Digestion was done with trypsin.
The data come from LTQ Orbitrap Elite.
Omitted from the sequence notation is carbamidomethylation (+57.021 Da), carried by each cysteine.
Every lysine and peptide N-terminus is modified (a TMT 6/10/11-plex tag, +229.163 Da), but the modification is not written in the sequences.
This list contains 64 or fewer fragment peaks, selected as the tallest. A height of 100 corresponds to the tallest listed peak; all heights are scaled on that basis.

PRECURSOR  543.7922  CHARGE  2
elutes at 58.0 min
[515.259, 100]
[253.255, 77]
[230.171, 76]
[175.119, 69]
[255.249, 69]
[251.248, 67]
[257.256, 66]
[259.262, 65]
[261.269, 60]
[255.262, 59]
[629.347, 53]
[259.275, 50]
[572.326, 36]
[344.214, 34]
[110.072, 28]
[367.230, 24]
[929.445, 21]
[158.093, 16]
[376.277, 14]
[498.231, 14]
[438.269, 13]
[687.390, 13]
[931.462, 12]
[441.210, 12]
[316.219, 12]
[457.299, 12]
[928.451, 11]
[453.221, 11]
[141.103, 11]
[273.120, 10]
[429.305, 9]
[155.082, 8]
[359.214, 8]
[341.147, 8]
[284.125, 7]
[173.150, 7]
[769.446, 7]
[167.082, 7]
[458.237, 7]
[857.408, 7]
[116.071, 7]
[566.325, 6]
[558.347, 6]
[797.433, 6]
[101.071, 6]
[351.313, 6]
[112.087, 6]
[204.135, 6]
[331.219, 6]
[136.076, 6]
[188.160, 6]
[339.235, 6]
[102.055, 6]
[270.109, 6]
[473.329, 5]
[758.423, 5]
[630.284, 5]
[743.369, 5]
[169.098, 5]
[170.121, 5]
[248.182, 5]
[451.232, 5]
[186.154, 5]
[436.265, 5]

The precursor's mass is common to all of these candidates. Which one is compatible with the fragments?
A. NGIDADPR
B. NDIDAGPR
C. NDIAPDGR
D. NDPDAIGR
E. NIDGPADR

The answer is NIDGPADR, option E. b and y ions matched to peaks: 5 for A, 5 for B, 5 for C, 3 for D and 10 for E.

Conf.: 0.99
Annotation: 175.119 = y1 +R | 458.237 = y4 +PAD | 515.259 = y5 +G | 630.284 = y6 +D | 743.369 = y7 +I | 344.214 = b1 +N | 457.299 = b2 +I | 572.326 = b3 +D | 629.347 = b4 +G | 797.433 = b6 +PA | 158.093 = y1-NH3 | 273.120 = y2-NH3 | 441.210 = y4-NH3 | 498.231 = y5-NH3 | 316.219 = a1 | 429.305 = a2 | 769.446 = a6 | 270.109 = DGP internal | 284.125 = PAD internal | 341.147 = DGPA internal | 112.087 = imm. R-NH3 | 230.171 = whole tag